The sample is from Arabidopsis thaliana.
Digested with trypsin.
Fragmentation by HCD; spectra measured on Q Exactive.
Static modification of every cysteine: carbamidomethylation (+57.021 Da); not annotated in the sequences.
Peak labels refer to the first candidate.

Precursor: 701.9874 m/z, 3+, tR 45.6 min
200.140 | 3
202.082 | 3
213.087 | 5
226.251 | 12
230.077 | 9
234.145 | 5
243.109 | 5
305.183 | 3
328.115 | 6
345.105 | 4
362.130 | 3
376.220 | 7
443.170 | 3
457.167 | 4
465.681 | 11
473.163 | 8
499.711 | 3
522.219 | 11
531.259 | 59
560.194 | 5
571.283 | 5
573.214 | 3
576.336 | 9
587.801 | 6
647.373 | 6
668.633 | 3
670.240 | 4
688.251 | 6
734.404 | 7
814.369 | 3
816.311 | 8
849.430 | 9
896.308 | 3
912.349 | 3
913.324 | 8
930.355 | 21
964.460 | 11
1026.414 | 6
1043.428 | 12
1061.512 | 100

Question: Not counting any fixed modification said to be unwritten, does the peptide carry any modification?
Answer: No reportable modification.

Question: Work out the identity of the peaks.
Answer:
* 202.08 = a2
* 213.09 = int PD
* 230.08 = b2
* 234.15 = y2
* 243.11 = int QN
* 305.18 = y3
* 328.12 = int PDD
* 345.11 = b3
* 376.22 = y4
* 473.16 = b4
* 531.26 = y11(2+)
* 560.19 = b5
* 573.21 = int PDDSAS
* 576.34 = y6
* 587.80 = y12(2+)
* 647.37 = y7
* 670.24 = b6-18
* 688.25 = b6
* 734.40 = y8
* 816.31 = b7
* 849.43 = y9
* 912.35 = b8-18
* 913.32 = b8-17
* 930.36 = b8
* 964.46 = y10
* 1026.41 = b9-17
* 1061.51 = y11

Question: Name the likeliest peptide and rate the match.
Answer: NDDQSQQNLPDDSASIAASK, 99%

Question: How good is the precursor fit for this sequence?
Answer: The m/z calculates to 701.9857, so the error is +2.4 ppm.

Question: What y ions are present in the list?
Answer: y2, y3, y4, y6, y7, y8, y9, y10, y11 and y12.

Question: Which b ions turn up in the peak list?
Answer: b2, b3, b4, b5, b6, b7 and b8.

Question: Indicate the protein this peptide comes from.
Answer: Similarity to transcription regulator (Q9FK48), residues 624 to 643; it is shared, with other genes numbering 5.